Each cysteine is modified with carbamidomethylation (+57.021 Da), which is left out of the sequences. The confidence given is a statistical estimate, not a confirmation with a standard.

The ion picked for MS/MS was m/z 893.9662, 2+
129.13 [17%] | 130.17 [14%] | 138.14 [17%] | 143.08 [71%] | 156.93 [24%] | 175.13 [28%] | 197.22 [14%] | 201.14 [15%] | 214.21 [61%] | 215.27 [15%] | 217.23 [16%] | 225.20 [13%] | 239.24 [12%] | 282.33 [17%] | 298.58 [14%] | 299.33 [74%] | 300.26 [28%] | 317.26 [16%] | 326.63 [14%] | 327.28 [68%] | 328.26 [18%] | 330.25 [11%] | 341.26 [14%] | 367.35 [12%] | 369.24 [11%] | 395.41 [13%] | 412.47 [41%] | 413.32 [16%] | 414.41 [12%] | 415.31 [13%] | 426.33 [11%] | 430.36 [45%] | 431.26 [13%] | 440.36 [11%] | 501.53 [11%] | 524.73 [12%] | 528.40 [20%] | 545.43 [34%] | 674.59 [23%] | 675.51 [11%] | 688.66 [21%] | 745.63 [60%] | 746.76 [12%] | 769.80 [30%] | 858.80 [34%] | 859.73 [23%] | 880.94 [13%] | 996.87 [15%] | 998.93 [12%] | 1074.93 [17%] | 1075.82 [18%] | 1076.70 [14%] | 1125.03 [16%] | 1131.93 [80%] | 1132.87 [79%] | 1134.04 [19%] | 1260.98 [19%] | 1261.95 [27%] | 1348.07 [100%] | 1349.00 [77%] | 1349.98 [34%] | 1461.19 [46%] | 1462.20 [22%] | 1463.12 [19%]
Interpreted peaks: 175.13 -> y1 | 317.26 -> y3 | 430.36 -> y4 | 545.43 -> y5 | 674.59 -> y6 | 745.63 -> y7 | 858.80 -> y8 | 1074.93 -> y10 | 1131.93 -> y11 | 1260.98 -> y12 | 1348.07 -> y13 | 1461.19 -> y14 | 214.21 -> b3 | 327.28 -> b4 | 440.36 -> b5 | 528.40 -> y5-NH3 | 129.13 -> a2 | 299.33 -> y3-H2O or a4 | 412.47 -> y4-H2O or a5 | 431.26 -> y4 M+1 | 675.51 -> y6 M+1 | 746.76 -> y7 M+1 | 859.73 -> y8 M+1 | 1349.00 -> y13 M+1 | 1462.20 -> y14 M+1
Top candidate: GVGIISEGSEIAEDIAAR, probability 0.99
PTMs: none | Formula: C75H127N21O29 | Backbone bonds with an ion: 13 of 17 | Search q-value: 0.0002 | Protein: Sodium/potassium-transporting ATPase subunit alpha (ATP1A4, A0A344X2S4) | Organism: Sus scrofa | Order taken from the database: G1-G3, S9-E10

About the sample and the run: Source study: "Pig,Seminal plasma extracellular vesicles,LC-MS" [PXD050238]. The sample analysed here came from Sus scrofa domesticus. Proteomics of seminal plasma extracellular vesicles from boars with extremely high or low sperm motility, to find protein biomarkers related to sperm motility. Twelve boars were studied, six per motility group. Conditions of this sample: strain: Yorkshire; material: seminal plasma extracellular vesicles; extract: ultracentrifugation-isolated vesicles, urea lysis, FASP trypsin digest. Protease: trypsin. How were the spectra acquired? On Orbitrap Fusion, using HCD. Fragment m/z values are accurate only to about 0.5.